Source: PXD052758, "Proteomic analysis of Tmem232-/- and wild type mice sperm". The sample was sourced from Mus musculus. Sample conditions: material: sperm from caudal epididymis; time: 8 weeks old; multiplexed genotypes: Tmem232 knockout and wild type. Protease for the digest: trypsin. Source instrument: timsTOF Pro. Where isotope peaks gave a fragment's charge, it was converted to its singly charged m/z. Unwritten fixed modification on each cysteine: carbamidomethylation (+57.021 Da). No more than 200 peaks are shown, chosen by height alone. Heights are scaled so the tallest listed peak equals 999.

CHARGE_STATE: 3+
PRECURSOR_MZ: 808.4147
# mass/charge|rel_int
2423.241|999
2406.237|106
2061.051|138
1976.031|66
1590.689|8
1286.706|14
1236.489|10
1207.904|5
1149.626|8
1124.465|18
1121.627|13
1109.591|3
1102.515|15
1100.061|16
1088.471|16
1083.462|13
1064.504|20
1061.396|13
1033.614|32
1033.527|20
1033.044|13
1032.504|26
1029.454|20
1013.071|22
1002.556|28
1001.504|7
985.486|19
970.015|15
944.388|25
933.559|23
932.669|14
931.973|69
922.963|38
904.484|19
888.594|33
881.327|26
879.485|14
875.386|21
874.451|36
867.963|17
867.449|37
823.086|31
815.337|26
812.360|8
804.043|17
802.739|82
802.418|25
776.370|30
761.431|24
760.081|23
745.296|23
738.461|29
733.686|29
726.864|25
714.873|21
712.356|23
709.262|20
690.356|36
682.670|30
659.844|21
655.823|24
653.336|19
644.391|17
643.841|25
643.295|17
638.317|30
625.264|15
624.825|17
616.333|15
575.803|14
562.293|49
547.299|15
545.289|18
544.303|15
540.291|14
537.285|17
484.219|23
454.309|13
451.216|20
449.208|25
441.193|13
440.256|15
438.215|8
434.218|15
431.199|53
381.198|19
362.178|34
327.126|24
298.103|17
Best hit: [Gln->pyro-Glu]-QLHSLQGQVYHFQDVLLQMR
Reliability: 0.90
Modifications: cyclisation to pyroglutamate on the N-terminus; Elemental formula: C109H167N31O30S; Monoisotopic mass: 2422.2216 Da; Precursor mass error: +0.3 ppm; Share of listed intensity explained: 47%; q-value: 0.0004; Species: Mus musculus; Residues whose order the peaks leave open: Q1-L2, G7-Q8, V9-Y10, Q13-L16, Q18-R20
Peak labels: 362.178 b3; 431.199 b4-H2O; 434.218 y3; 438.215 b8++; 449.208 b4; 547.299 y4; 562.293 b5; 643.841 y10++; 690.356 b6; 802.418 prec-H2O+++; 802.739 prec-NH3+++; 867.449 y14++; 922.963 y15-NH3++; 1002.556 y8; 1100.061 y18++; 1149.626 y9; 2423.241 prec